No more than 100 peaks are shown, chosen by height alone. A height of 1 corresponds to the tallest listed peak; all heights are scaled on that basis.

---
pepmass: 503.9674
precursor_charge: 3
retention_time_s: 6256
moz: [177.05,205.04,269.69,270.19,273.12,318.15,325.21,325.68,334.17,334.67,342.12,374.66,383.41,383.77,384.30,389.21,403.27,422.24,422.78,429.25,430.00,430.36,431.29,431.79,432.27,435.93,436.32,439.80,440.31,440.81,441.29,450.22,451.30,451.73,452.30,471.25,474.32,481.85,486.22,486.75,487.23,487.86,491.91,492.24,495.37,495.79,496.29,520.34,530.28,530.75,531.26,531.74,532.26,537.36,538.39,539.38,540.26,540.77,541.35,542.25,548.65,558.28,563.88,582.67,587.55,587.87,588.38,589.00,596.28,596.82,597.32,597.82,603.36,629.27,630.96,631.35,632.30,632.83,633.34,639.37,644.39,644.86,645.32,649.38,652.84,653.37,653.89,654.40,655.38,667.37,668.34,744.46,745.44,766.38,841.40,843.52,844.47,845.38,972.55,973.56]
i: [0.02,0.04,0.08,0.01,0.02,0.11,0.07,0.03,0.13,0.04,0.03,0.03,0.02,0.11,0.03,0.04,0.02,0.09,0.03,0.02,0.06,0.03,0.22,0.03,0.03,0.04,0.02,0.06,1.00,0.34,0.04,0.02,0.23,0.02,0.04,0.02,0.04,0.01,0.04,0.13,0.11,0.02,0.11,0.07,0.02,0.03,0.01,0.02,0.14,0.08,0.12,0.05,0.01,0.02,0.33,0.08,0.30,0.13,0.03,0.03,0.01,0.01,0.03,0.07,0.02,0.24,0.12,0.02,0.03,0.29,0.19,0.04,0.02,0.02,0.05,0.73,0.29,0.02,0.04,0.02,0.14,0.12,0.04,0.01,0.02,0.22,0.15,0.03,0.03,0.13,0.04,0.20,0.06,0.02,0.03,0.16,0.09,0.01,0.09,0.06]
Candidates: {"GFIIAEIVESK[TMTpro]": "confident, 99%"}
Formula: C64[13C]7H117N13[15N]2O20; Theoretical neutral mass: 1508.8775 Da; Precursor error: +1.9 ppm; Cleavages seen: 8 of 10; Neutral mass: 1508.880 Da; Residues whose order the peaks leave open: G1-F2, A5-E6
Annotated peaks: y5(2+) = 440.31, b6 = 631.35, y2 = 538.39, y7(2+) = 540.26, y8(2+) = 596.82, b6 M+1 = 632.30, y8-H2O(2+) = 587.87, y1 = 451.30, y9(2+) = 653.37, b4 = 431.29, b7 = 744.46, b8 = 843.52, b10(2+) = 530.28, y9-H2O(2+) = 644.39, y3(2+) = 334.17, b9(2+) = 486.75, y3 = 667.37, y4(2+) = 383.77, b3 = 318.15, b8(2+) = 422.24, b9 = 972.55, b8 M+1 = 844.47, y2(2+) = 269.69, y2 M+1 = 539.38, b7 M+1 = 745.44, b9 M+1 = 973.56, b2 = 205.04, y3 M+1 = 668.34

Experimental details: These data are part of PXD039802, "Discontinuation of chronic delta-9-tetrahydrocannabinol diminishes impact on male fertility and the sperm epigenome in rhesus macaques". The sample derives from Macaca mulatta. Recorded for this sample: run type: fraction series; material: seminal fluid; mixed conditions: pre-THC, moderate THC, heavy THC and post-discontinuation samples plus pooled reference. Digestion protease: trypsin. Data acquired on Orbitrap Fusion. Low-resolution MS/MS; allow 0.5 m/z on fragment masses.